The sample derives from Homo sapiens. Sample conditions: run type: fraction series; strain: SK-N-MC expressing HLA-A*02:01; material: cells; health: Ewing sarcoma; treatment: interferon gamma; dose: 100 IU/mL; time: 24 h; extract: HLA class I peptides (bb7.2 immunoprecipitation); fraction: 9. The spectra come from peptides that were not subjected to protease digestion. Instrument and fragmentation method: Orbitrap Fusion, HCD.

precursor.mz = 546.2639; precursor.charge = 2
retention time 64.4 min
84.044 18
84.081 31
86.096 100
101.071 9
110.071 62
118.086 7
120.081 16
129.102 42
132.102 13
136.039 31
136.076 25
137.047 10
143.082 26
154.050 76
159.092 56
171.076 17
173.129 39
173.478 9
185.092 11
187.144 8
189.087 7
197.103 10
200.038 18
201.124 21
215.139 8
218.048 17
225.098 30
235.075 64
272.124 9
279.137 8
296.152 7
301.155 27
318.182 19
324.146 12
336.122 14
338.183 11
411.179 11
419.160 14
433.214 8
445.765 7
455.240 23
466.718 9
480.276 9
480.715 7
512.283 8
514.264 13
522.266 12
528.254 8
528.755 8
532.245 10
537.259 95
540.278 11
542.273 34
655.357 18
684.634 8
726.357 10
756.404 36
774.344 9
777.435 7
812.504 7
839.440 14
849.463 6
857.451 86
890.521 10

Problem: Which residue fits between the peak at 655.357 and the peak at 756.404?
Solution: A residue mass of 101.048, that of threonine (T), matches the observed gap of 101.047.

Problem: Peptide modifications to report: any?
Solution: Yes, list oxidation on M2.

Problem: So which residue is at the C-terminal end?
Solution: Leucine or isoleucine (L/I).

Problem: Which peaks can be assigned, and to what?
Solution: {"132.102": "y1 +L", "318.182": "y2 +W", "455.240": "y3 +H", "542.273": "y4 +S", "655.357": "y5 +I", "756.404": "y6 +T", "857.451": "y7 +T", "235.075": "b2 +SM(ox)", "336.122": "b3 +T", "774.344": "b7", "480.715": "b8^2+ +W", "839.440": "y7-18", "171.076": "b2-64", "272.124": "b3-64", "419.160": "b4-18", "532.245": "b5-18", "514.264": "prec-64^2+", "537.259": "prec-18^2+", "173.129": "internal IS-28", "187.144": "internal TI-28", "197.103": "internal SH-28", "201.124": "internal IS", "215.139": "internal TI", "225.098": "internal SH", "296.152": "internal HW-28", "324.146": "internal HW", "338.183": "internal ISH", "411.179": "internal SHW", "86.096": "imm. L/I", "110.071": "imm. H", "159.092": "imm. W"}

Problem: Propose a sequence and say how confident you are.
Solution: SM(ox)TTISHWL
Match probability: 99%

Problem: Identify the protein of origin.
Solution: Teashirt homolog 1 (TSHZ1, Q6ZSZ6), residues 936 to 944; number of other genes with the same peptide: 2.

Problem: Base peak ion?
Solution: The m/z 86.096 peak is imm. L/I, meaning the immonium ion of leucine or isoleucine.

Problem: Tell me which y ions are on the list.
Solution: y1, y2, y3, y4, y5, y6 and y7.